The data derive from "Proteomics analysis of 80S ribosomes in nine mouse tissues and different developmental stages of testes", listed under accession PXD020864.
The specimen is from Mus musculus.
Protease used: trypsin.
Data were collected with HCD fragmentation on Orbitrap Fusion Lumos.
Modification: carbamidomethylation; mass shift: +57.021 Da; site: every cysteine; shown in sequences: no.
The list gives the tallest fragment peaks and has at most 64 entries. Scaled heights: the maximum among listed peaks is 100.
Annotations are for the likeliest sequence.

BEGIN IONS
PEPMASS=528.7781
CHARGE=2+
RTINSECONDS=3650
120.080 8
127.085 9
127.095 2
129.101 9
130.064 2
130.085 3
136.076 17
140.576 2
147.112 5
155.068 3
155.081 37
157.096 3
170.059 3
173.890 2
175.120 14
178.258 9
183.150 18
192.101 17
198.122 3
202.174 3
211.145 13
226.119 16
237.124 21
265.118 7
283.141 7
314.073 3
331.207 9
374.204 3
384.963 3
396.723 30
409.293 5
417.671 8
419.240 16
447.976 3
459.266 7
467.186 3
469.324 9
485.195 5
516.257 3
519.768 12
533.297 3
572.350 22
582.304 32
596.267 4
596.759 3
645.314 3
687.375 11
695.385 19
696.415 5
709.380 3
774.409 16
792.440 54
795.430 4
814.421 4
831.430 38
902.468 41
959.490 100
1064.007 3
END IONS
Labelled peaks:
175.120 → y1
331.207 → y3
459.266 → y4
572.350 → y5
687.375 → y6
774.409 → y7
831.430 → y8
902.468 → y9
959.490 → y10
155.081 → b2
226.119 → b3
283.141 → b4
485.195 → b6
467.186 → b6-H2O
127.085 → a2
198.122 → a3
519.768 → precursor-H2O++
129.101 → internal GV-CO
157.096 → internal GV
Peptide: PGAGSDLQGVR
How sure: fairly confident, 90%
Modified residues: none
Calculated mass: 1055.5360 Da
Bonds covered: 9 of 10
Taxon: Mus musculus
Neutral mass: 1055.542 Da
Order taken from the database: G9-V10